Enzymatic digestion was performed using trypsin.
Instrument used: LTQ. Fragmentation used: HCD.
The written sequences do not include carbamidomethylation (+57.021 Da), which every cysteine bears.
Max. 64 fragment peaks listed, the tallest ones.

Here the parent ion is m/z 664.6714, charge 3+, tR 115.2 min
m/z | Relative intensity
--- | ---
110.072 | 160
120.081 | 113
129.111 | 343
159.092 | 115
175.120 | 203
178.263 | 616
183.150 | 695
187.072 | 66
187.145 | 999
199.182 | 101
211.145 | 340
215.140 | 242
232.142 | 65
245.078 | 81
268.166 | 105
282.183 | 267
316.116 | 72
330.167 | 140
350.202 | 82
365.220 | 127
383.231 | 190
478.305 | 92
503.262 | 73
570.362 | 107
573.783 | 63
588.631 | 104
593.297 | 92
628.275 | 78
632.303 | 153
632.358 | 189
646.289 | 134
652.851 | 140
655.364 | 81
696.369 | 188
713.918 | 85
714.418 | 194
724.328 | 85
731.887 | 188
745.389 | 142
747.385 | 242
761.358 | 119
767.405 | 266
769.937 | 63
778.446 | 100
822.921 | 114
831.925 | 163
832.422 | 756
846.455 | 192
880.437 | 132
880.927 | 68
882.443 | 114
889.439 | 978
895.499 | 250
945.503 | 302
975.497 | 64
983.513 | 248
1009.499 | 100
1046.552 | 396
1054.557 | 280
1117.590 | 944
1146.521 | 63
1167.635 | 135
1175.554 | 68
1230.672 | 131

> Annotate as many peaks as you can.
a2 (187.145), y17²⁺ (889.439), y10 (1054.557), y15²⁺ (767.405), y9 (983.513), b2 (215.140), y7 (747.385), y1 (175.120), y8 (846.455), y6 (632.358), y14²⁺ (731.887), y13²⁺ (696.369), y16²⁺ (831.925), immonium H (110.072), b3 (330.167), y12²⁺ (652.851), y11 (1167.635), y17-H2O²⁺ (880.437), y16-H2O²⁺ (822.921), b10 (1009.499), y17³⁺ (593.297), int(DE) (245.078), int(DEA) (316.116), y2 (232.142), b11²⁺ (573.783)

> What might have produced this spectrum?
TLDEAASHLAHVDGVMLGR (near certain, 99%)